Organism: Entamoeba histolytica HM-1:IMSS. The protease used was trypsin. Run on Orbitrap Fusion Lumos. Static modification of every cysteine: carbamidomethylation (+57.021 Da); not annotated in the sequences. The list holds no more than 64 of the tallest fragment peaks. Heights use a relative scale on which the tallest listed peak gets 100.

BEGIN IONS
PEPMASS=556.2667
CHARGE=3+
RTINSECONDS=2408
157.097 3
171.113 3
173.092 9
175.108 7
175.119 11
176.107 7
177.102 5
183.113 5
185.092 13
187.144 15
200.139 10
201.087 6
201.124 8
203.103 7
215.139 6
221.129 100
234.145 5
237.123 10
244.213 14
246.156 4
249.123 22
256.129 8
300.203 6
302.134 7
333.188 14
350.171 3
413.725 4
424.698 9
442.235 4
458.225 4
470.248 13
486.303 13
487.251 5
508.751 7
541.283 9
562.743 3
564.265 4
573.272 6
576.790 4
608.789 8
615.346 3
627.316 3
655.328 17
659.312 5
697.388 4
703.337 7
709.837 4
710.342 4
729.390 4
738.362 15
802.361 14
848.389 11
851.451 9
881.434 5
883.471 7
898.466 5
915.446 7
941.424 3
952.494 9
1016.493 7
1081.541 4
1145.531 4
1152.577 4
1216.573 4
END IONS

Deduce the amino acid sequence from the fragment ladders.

From precursor m/z 556.2667 and charge 3+, the neutral mass comes to 1665.778 Da.

From the C-terminus, the y series, with water plus one proton (19.018) as its origin:
y1 175.119: +156.101 = R
y2 246.156: +71.037 = A
y3 333.188: +87.032 = S
y4 470.248: +137.060 = H
y5 541.283: +71.035 = A
y6 655.328: +114.045 = N
y7 802.361: +147.033 = M(+15.99)
y8 915.446: +113.085 = L/I
y9 1016.493: +101.047 = T
y10 1145.531: +129.038 = E
y11 1216.573: +71.042 = A
Step from the final y ion to the whole peptide (MH+): 450.21 = residues left unassigned

Beginning at a proton (1.007), read the b ions from the N-terminus:
b2 249.123: +248.116 = a gap that may be F + T (this step gives no order)
b3 350.171: +101.048 = T

b 350.171 plus y 1216.573 differs from the neutral mass plus two protons by 101.05 = T

So far the sequence reads {248.116}TTAETLM[+15.9949]NAHSAR, with masses in place of the unread parts. Each L may be isoleucine.

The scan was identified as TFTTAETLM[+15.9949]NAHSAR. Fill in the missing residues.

TF weighs 248.116, for the gap of 248.116.
Calculated mass 1665.778 Da; observed 1665.778 Da.

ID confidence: very strong, 99%
Labelled peaks: y1+ 175.119, y2+ 246.156, y3+ 333.188, y4+ 470.248, y5+ 541.283, y6+ 655.328, y7+ 802.361, y8+ 915.446, y8++ 458.225, y9+ 1016.493, y9++ 508.751, y10+ 1145.531, y10++ 573.272, y11+ 1216.573, y11++ 608.789, y12++ 659.312, y13++ 709.837, b2+ 249.123, b3+ 350.171, y7-CH4SO+ 738.362, y8-CH4SO+ 851.451, y9-CH4SO+ 952.494, y10-CH4SO+ 1081.541, y10-H2O++ 564.265, y11-CH4SO+ 1152.577, y11-CH4SO++ 576.790, y12-CH4SO++ 627.316, a2+ 221.129, int. TA 173.092, int. TT-CO 175.108, int. TT-H2O 185.092, int. TL-CO 187.144, int. AE 201.087, int. TT 203.103, int. TL 215.139, int. TAE 302.134, y13++ iso1 710.342